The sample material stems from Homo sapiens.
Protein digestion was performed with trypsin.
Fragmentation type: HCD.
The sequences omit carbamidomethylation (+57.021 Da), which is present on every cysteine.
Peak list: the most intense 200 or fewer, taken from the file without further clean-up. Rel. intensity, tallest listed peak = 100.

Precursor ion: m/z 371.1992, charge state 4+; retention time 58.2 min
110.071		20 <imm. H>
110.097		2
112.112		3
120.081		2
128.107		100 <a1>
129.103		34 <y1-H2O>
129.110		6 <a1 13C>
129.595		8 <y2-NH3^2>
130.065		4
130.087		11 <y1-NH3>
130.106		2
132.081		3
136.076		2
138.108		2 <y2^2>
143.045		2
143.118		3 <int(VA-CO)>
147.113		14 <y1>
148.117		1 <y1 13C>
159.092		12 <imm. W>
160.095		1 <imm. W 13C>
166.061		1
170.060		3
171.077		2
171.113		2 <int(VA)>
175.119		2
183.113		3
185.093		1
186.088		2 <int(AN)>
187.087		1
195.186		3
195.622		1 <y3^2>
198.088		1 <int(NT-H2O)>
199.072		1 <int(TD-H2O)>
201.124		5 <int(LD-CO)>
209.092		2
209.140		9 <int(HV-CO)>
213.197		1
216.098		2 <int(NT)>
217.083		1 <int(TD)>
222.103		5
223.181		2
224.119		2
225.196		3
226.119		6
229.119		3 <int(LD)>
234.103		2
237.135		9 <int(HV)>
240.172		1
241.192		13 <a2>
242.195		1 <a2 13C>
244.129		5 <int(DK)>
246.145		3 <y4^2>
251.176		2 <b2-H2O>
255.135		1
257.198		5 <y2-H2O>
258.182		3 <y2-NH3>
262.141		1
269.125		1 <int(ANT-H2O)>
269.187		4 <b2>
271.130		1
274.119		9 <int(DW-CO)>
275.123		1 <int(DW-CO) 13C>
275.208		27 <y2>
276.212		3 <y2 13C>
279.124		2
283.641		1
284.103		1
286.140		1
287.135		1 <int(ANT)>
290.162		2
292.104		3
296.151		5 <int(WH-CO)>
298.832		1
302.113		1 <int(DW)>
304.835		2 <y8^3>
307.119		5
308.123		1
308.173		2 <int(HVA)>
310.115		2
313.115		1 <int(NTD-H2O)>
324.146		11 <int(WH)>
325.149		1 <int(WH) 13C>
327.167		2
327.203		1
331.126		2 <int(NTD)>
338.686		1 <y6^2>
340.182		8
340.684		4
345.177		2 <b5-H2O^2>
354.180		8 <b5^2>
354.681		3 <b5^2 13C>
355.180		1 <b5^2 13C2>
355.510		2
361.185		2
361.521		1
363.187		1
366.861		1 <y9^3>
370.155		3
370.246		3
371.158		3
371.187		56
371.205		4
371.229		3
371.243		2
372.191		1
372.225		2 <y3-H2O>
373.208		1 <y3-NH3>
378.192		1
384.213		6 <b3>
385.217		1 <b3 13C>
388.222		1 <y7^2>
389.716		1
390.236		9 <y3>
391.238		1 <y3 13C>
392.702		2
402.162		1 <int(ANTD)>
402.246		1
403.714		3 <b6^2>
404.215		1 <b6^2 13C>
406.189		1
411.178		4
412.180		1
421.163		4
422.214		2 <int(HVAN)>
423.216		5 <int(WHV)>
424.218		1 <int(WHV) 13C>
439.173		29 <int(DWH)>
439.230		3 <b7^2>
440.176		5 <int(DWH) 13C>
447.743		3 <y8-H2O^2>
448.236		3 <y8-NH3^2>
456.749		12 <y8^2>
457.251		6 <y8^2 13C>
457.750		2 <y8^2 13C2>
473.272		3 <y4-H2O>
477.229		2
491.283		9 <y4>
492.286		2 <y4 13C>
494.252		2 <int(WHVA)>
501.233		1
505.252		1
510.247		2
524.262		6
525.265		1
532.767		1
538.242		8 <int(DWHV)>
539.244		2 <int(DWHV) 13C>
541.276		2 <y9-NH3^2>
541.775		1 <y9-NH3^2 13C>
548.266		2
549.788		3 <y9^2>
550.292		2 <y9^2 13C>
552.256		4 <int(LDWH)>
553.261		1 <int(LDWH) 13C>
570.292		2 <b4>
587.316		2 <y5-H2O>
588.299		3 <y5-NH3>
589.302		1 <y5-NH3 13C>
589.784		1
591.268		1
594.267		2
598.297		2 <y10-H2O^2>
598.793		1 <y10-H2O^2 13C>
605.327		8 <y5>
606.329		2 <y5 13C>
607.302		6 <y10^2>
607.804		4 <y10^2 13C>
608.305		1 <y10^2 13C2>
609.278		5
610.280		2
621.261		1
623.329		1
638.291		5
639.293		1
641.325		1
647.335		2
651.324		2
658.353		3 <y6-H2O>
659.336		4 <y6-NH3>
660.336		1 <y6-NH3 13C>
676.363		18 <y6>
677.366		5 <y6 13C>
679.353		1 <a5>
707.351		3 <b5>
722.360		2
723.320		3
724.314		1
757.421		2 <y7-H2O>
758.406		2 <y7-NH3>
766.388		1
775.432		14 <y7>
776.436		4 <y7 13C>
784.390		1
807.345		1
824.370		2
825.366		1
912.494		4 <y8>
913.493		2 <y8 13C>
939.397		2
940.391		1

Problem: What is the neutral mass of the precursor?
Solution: 1480.768 Da, from (m/z − 1.00728) × 4.

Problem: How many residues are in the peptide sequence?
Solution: Peptide length = 12 residues.

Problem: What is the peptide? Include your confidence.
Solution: (ac)-ILDWHVANTDKK [99%]